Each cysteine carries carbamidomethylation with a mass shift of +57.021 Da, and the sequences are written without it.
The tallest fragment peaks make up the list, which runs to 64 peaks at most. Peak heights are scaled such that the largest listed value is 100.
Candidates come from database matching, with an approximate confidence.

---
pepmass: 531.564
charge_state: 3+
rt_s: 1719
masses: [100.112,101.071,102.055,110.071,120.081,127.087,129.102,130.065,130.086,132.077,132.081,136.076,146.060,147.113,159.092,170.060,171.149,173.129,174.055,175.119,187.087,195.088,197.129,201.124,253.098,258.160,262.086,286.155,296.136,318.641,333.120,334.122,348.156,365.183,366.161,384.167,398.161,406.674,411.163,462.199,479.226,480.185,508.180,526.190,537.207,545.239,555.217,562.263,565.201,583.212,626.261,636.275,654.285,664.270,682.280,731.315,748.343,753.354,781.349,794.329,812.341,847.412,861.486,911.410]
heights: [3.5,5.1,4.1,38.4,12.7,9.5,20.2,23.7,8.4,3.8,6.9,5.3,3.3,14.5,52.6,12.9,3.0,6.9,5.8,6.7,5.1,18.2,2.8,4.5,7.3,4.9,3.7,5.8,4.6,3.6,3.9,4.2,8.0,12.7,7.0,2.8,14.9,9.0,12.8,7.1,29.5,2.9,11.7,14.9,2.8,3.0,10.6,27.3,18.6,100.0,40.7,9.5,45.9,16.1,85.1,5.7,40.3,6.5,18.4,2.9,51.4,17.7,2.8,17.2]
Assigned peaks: 147.11 = y_1 | 365.18 = y_2 | 479.23 = y_3 | 626.26 = y_4 | 812.34 = y_5 | 406.67 = y_5(2+) | 911.41 = y_6 | 195.09 = b_2 | 296.14 = b_3 | 411.16 = b_4 | 526.19 = b_5 | 583.21 = b_6 | 682.28 = b_7 | 781.35 = b_8 | 129.10 = y_1-18 | 130.09 = y_1-17 | 348.16 = y_2-17 | 462.20 = y_3-17 | 562.26 = y_4-64 | 748.34 = y_5-64 | 398.16 = y_5-17(2+) | 847.41 = y_6-64 | 508.18 = b_5-18 | 565.20 = b_6-18 | 664.27 = b_7-18 | 555.22 = a_6 | 654.29 = a_7 | 753.35 = a_8 | 258.16 = int(VW-28) | 262.09 = int(M[Oxidation]N) | 286.16 = int(VW) | 333.12 = int(NW[Dioxidation]) | 334.12 = int(WM[Oxidation]) | 110.07 = immonium H | 159.09 = immonium W
Assignment: HGTDDGVVWM[Oxidation]NW[Dioxidation]K (90%)
Modified residues: oxidation on M10 and dioxidation on W12
Calculated monoisotopic mass: 1591.6725 Da
Bonds covered: 11 of 12
Order not shown by the fragments: H1-G2

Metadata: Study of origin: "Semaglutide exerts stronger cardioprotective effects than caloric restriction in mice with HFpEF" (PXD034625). Source organism: Mus musculus. Experimental condition: material: blood plasma. Peptides were produced with trypsin as the protease. Ion dissociation was performed by HCD.